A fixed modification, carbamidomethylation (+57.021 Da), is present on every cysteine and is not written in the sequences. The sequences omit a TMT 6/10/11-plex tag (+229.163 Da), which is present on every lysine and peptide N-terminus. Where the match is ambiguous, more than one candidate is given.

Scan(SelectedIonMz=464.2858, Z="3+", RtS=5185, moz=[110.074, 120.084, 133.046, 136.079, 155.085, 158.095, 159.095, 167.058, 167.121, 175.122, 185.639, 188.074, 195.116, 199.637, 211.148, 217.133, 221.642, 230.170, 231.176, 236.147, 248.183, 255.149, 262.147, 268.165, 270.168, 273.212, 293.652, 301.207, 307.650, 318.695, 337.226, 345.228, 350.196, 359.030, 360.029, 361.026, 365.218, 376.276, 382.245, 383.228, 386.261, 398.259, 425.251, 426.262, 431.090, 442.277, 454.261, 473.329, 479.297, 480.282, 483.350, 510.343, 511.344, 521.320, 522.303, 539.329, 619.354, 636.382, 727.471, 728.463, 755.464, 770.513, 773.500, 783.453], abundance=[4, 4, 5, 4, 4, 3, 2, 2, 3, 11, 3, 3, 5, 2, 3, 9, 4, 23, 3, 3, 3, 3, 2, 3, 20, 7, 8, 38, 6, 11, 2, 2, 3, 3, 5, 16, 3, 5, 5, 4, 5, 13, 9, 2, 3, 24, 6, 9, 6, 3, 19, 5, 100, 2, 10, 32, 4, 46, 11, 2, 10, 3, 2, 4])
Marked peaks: 345.228 (y3) | 442.277 (y4) | 221.642 (y4^2+) | 539.329 (y5) | 270.168 (y5^2+) | 636.382 (y6) | 318.695 (y6^2+) | 783.453 (y7) | 301.207 (b1) | 398.259 (b2) | 511.344 (b3) | 755.464 (b5) | 425.251 (y4-NH3) | 522.303 (y5-NH3) | 619.354 (y6-NH3) | 273.212 (a1) | 483.350 (a3) | 727.471 (a5) | 268.165 (internal PGL) | 365.218 (internal PPGL) | 230.170 (whole tag)
Interpretation: APLPFPPPGLR
Reliability: 99%
Precursor error: +1.5 ppm
Intensity explained: 68%
Cleavages seen: 8 of 10
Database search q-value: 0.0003
Order not fixed by the main ion series: G9-R11

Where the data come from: The sample analysed here came from Bos taurus. Sample conditions: material: serum. Digested with trypsin. Spectra from Q Exactive.